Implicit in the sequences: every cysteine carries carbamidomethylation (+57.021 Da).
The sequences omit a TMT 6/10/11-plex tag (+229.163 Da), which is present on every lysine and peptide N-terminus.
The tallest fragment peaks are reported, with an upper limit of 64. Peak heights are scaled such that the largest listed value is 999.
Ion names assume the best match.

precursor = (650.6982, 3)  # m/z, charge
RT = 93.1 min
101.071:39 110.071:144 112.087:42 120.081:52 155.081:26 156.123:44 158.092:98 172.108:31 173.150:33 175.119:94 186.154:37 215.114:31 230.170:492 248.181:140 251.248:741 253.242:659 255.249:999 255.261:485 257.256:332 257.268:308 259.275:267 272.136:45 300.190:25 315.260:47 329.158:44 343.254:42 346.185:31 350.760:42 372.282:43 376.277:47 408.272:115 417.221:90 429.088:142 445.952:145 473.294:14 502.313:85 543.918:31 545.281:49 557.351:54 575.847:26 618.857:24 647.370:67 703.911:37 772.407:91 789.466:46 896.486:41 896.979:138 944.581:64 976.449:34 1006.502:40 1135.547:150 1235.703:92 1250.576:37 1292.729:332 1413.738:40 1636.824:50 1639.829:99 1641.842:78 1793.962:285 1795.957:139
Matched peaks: 175.119 (y(1) +R); 346.185 (y(4) +GGG); 417.221 (y(5) +A); 545.281 (y(6) +Q); 772.407 (y(9) +GGL); 1006.502 (y(11) +SF); 1135.547 (y(12) +E); 1250.576 (y(13) +D); 343.254 (b(1) +L); 350.760 (b(2) 2+ +K); 408.272 (b(3) 2+ +D); 944.581 (b(4) +E); 1235.703 (b(7) +SFG); 1292.729 (b(8) +G); 158.092 (y(1)-NH3); 215.114 (y(2)-NH3); 272.136 (y(3)-NH3); 329.158 (y(4)-NH3); 315.260 (a(1)); 101.071 (Q immonium); 112.087 (R-NH3 immonium); 120.081 (F immonium); 230.170 (whole tag)
Peptide candidates:
#1 LKDESFGGLQAGGGR 0.99
Formula: C79[13C]8H142N22[15N]2O26 | Calculated mass: 1949.0736 Da | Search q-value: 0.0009 | Source protein: Nucleoporin 205 (A0A3Q2CDR8) | Precursor neutral mass: 1949.073 Da | Residues the ladder does not order: S5-F6

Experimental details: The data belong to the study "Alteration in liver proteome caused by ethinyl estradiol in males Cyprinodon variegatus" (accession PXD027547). Sample: Cyprinodon variegatus. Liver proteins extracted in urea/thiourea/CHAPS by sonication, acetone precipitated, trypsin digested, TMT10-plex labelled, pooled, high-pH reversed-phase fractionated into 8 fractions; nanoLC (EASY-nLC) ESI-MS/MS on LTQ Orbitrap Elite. Proteins were cut into peptides with trypsin. Acquisition was done on LTQ Orbitrap Elite.